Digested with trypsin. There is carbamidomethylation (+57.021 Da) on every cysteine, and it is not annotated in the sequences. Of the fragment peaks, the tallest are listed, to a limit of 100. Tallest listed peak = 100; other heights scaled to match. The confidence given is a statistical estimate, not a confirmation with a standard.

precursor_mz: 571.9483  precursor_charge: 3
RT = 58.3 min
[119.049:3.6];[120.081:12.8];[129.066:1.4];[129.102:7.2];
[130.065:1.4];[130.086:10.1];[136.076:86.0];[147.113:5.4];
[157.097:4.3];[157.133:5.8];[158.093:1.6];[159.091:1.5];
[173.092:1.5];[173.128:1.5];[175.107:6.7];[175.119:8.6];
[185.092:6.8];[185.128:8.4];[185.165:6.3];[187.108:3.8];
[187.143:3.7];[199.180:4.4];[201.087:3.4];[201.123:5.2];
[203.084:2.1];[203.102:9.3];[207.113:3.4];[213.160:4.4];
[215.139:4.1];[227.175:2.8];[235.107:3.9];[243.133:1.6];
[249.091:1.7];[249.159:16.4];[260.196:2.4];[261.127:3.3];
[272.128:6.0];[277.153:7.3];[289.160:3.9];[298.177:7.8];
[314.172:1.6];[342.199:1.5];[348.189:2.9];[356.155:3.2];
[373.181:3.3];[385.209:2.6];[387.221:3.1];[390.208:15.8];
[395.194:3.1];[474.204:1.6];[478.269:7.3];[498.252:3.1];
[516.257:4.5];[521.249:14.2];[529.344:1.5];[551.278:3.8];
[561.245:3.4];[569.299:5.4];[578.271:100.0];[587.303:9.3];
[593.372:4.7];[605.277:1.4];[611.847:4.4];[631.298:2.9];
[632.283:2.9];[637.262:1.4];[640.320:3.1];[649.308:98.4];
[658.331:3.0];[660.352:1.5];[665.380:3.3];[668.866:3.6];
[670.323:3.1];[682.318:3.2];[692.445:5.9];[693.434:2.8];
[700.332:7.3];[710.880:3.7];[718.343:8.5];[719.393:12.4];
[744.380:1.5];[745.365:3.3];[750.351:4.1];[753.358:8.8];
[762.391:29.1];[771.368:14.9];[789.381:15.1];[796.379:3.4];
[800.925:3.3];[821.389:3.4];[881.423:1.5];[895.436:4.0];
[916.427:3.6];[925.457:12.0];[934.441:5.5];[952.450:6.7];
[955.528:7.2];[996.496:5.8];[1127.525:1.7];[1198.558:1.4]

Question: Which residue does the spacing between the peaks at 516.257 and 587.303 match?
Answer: The gap amounts to 71.046; the matching residue is alanine (A) at residue mass 71.037.

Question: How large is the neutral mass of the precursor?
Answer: The calculation (m/z − 1.00728) × 3 returns 1712.823 Da.

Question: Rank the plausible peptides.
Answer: TTLAEAMAYLAGMTNR
Confidence: almost certain

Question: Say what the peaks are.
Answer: int(AG) = 129.066, Imm-Y = 136.076, int(LA-CO) = 157.133, y1-NH3 = 158.093, int(AE-CO) = 173.092, a2 = 175.107, y1 = 175.119, b2-H2O = 185.092, int(LA) = 185.128, int(TL-CO) = 187.143, int(AE) = 201.087, int(AM) = 203.084, b2 = 203.102, int(AY-CO) = 207.113, int(TL) = 215.139, int(AY) = 235.107, int(YL-CO) = 249.159, y4^2 = 261.127, int(YL) = 277.153, y2 = 289.160, b3-H2O = 298.177, int(LAE) = 314.172, int(AYL) = 348.189, y3-NH3 = 373.181, int(LAEA) = 385.209, b4 = 387.221, y3 = 390.208, b5-H2O = 498.252, b5 = 516.257, y4 = 521.249, y5-NH3 = 561.245, b6-H2O = 569.299, y5 = 578.271, b6 = 587.303, y6-H2O = 631.298, y6-NH3 = 632.283, y6 = 649.308, b7-H2O = 700.332, b7 = 718.343, y7-H2O = 744.380, y7-NH3 = 745.365, y7 = 762.391, b8-H2O = 771.368, b8 = 789.381, y8 = 925.457, b9-H2O = 934.441, b9 = 952.450, y9 = 996.496, y10 = 1127.525, y11 = 1198.558

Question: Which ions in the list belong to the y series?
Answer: y1, y2, y3, y4, y5, y6, y7, y8, y9, y10 and y11.

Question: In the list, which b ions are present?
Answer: b2, b4, b5, b6, b7, b8 and b9.

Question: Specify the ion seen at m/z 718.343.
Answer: m/z 718.343: b7, the first 7 residues (TTLAEAM), charge 1+.